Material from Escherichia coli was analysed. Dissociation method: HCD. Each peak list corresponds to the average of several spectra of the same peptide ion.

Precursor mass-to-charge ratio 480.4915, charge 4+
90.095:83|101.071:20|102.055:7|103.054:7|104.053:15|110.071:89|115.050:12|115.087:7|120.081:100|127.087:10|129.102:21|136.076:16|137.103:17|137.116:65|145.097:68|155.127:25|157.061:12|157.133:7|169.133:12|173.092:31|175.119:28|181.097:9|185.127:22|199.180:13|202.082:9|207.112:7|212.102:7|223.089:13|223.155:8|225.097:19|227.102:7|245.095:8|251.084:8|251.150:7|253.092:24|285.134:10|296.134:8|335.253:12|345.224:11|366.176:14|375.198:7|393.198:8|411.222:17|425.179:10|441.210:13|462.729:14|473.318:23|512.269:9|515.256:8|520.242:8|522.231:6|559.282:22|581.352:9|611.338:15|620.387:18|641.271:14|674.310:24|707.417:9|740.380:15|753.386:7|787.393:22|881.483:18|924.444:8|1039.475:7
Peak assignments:
y4	473.32
y5	620.39
y6	707.42
y8	881.48
b2	202.08
y1-18	129.10
int. SHA	296.13
int. SHAE	425.18
E immonium	102.06
H immonium	110.07
F immonium	120.08
Rank 1: SNCISHAEPVSSSFAVRK
Confidence: 90%
Modified residues: none | Elemental formula: C81H131N25O27S | Share of listed intensity explained: 26% | Bonds covered: 5 of 17 | Species: Escherichia coli